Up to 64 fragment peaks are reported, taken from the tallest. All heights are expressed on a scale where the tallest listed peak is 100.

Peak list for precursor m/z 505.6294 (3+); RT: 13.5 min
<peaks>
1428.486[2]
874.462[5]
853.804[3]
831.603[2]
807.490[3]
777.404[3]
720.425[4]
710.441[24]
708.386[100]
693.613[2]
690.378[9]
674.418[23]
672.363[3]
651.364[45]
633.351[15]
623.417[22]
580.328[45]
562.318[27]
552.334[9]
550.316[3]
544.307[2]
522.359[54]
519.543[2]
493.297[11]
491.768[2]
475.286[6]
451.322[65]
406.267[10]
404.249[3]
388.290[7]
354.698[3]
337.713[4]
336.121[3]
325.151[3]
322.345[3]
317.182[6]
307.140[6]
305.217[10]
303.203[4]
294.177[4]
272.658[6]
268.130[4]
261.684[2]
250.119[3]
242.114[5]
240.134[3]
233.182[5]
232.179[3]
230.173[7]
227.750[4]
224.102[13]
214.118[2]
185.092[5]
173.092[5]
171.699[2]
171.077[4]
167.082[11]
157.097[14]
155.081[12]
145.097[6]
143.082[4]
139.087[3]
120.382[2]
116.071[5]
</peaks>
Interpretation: (tmtpro)-TSSAGPSTAK(tmtpro)
Reliability: 99%
Other candidates: -
Chemical formula: C52[13C]14H113N13[15N]4O22; Calculated mass: 1513.8597 Da; Error: +4.4 ppm; Intensity explained: 78%; Bond coverage: 9 of 9; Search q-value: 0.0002; Precursor neutral mass: 1513.866 Da
Ion assignments: 451.32 y1 +K(tmtpro) | 522.36 y2 +A | 261.68 y2^2+ | 623.42 y3 +T | 710.44 y4 +S | 807.49 y5 +P | 404.25 y5^2+ | 406.27 b1 +(tmtpro)-T | 493.30 b2 +S | 580.33 b3 +S | 651.36 b4 +A | 708.39 b5 +G | 303.20 y3-H2O^2+ | 475.29 b2-H2O | 562.32 b3-H2O | 633.35 b4-H2O | 690.38 b5-H2O | 874.46 b7-H2O | 552.33 a3 | 145.10 TA-CO internal | 155.08 GP internal | 157.10 PS-CO internal | 167.08 PS-H2O internal | 173.09 TA internal | 185.09 PS internal | 224.10 GPS-H2O internal | 242.11 GPS internal | 305.22 whole tag

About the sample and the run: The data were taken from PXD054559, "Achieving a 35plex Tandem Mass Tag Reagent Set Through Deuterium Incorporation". Material from Homo sapiens was analysed. Experimental condition: material: cells. Protease used: trypsin. Which fragmentation method? HCD.